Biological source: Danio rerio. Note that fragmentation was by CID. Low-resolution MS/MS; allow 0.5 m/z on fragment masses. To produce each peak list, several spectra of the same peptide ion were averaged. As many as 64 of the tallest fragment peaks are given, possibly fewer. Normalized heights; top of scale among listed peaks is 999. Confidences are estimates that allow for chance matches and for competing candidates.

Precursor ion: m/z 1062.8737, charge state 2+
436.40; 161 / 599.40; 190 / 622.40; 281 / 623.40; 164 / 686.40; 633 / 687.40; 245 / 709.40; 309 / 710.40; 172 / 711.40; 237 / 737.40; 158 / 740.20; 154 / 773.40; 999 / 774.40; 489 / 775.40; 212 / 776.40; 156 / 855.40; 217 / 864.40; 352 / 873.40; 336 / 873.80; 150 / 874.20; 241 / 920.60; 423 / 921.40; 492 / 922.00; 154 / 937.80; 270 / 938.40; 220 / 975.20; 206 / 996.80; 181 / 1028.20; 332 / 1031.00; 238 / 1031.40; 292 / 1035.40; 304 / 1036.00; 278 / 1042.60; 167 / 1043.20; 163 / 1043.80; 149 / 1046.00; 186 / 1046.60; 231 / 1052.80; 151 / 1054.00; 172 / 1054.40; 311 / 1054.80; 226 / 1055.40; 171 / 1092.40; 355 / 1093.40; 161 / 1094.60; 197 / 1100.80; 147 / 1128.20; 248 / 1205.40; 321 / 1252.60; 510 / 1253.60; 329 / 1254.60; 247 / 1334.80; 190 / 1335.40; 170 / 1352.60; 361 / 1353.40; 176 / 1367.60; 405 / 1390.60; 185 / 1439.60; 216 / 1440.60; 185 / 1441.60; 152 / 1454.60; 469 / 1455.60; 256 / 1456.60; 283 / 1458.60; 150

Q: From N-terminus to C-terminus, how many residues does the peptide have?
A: The peptide is 17 residues long.

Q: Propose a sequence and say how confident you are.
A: SYEC[Carbamidomethyl]MSDC[Carbamidomethyl]GDFSSYM[Oxidation]NR
ID confidence: 99%

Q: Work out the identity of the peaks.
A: [(436.40, "y3"), (599.40, "y4"), (686.40, "y5"), (773.40, "y6"), (920.60, "y7"), (1035.40, "y8"), (1092.40, "y9"), (1252.60, "y10"), (1367.60, "y11"), (1454.60, "y12"), (873.40, "b7"), (1205.40, "b10"), (1352.60, "b11"), (1439.60, "b12"), (855.40, "b7-18"), (1054.00, "precursor-18(2+)"), (687.40, "y5 13C"), (774.40, "y6 13C"), (1093.40, "y9 13C"), (1253.60, "y10 13C"), (1353.40, "b11 13C"), (1440.60, "b12 13C"), (1455.60, "y12 13C")]

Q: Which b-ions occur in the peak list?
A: b7, b10, b11 and b12.

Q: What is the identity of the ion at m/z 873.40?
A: The peak at m/z 873.40 is the ion b7, which here means the first 7 residues (SYECMSD), charge 1+.

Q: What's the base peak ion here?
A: The identity of the m/z 773.40 peak is y6: the last 6 residues (SSYMNR), charge 1+.

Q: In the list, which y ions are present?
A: y3, y4, y5, y6, y7, y8, y9, y10, y11 and y12.